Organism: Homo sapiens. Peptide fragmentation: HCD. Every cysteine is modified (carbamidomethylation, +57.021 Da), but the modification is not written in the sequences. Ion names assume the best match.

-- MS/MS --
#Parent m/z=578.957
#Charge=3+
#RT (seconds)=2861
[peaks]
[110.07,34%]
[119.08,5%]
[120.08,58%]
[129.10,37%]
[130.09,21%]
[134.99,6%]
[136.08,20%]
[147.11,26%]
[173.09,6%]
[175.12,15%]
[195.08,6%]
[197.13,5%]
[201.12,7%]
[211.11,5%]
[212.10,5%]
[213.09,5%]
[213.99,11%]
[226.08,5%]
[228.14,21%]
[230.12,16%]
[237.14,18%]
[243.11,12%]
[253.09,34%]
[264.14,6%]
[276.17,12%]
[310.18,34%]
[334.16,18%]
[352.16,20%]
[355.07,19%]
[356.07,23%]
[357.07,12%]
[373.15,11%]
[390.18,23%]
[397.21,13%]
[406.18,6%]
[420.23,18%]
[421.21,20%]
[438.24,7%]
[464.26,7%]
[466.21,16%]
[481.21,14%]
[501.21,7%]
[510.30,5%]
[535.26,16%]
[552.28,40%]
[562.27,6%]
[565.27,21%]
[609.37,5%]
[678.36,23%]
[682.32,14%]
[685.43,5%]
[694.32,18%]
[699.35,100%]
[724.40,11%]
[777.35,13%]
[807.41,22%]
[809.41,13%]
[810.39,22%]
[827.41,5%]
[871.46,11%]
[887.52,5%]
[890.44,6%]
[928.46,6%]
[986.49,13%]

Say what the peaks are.
imm. H at 110.07, imm. F at 120.08, y1-18 at 129.10, y1-17 at 130.09, imm. Y at 136.08, y1 at 147.11, b2-17 at 211.11, internal TQ-18 at 212.10, b2 at 228.14, internal TQ at 230.12, internal VH at 237.14, internal NQ at 243.11, internal HD at 253.09, y2 at 310.18, internal VHD at 352.16, internal QFN at 390.18, internal NQY at 406.18, y3-18 at 420.23, y3-17 at 421.21, y3 at 438.24, b4 at 464.26, internal NVHD at 466.21, internal HDVE at 481.21, y4-17 at 535.26, y4 at 552.28, b5-17 at 562.27, b6 at 678.36, y5-17 at 682.32, y5 at 699.35, b7 at 807.41, y6-17 at 810.39, y6 at 827.41, b8-18 at 890.44, y7 at 928.46

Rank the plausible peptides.
INVHDVETQFNQYK
Confidence: very high